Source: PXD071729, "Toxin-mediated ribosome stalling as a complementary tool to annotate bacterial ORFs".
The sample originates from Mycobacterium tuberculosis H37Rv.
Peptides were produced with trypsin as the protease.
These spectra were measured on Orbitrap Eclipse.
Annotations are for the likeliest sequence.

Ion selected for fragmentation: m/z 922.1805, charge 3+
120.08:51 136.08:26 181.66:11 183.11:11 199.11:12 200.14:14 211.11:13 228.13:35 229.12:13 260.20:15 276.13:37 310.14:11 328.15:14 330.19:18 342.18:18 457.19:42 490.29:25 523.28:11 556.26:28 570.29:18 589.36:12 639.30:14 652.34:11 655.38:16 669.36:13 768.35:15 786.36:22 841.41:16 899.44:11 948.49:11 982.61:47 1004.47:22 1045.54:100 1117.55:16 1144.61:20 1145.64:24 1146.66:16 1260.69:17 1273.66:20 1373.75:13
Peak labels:
* 982.61 = y9
* 1260.69 = y11 +DY
* 228.13 = b5²⁺
* 655.38 = b7 +TV
* 1373.75 = b15-H2O
* 136.08 = imm(Y)
Shortlist:
1. SAAKPTVPTPAVAAELDYPALTLAQLR: 0.60
Likely co-fragmented peptide: VQNLDVGDYIFQVEVPTEEVTEIK (3+, m/z 922.14): y2 260.20, b3 342.18, y4 490.29, b5 570.29, y5 589.36, b6 669.36, b8 841.41, y8 948.49, b9 1004.47, y9 1045.54, b10 1117.55, y10 1144.61, y11 1273.66